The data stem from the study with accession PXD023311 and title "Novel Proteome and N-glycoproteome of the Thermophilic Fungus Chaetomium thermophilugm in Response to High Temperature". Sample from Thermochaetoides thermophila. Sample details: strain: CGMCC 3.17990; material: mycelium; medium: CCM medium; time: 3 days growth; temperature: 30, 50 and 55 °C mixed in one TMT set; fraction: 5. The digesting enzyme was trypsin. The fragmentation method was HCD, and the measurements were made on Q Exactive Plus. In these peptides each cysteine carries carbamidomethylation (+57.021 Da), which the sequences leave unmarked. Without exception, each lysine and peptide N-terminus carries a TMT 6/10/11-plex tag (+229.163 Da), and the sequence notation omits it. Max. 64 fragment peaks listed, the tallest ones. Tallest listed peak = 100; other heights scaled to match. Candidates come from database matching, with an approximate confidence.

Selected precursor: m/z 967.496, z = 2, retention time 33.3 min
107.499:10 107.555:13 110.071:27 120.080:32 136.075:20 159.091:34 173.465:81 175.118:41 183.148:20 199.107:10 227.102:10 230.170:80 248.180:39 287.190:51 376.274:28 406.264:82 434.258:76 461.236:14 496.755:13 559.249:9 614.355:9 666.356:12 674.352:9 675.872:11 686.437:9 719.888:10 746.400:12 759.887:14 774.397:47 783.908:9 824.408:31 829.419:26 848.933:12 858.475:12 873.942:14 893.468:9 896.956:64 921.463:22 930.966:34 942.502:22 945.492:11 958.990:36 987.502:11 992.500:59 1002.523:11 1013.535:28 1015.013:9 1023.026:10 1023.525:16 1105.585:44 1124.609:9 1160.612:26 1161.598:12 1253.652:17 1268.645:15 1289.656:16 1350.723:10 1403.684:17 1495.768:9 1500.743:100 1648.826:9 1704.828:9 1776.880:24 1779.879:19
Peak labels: immonium F = 120.080; immonium Y = 136.075; y1 = 175.118; tag ion = 230.170; b1 = 287.190; a2 = 406.264; b2 = 434.258; internal EFAI = 461.236; internal PNEFA = 559.249; y5 = 666.356; a5 = 746.400; b5 = 774.397; y13^2 = 824.408; y6 = 829.419; a6 = 893.468; b6 = 921.463; y7 = 942.502; precursor-NH3^2 = 958.990; b7 = 992.500; y8 = 1013.535; b8 = 1105.585; y9 = 1160.612; b9 = 1268.645; y10 = 1289.656; y11 = 1403.684; b11 = 1495.768; y12 = 1500.743
Sequences that fit:
1. GFPNEFAIYLNYTR - 90%
Modifications: only the fixed ones
Molecular formula: C89[13C]4H133N20[15N]O24
Calculated mass: 1932.9937 Da
Share of listed intensity explained: 58%
Cleavages seen: 11 of 13
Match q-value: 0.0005
Species: Chaetomium thermophilum
Stretches of unproven order: L10-N11, Y12-T13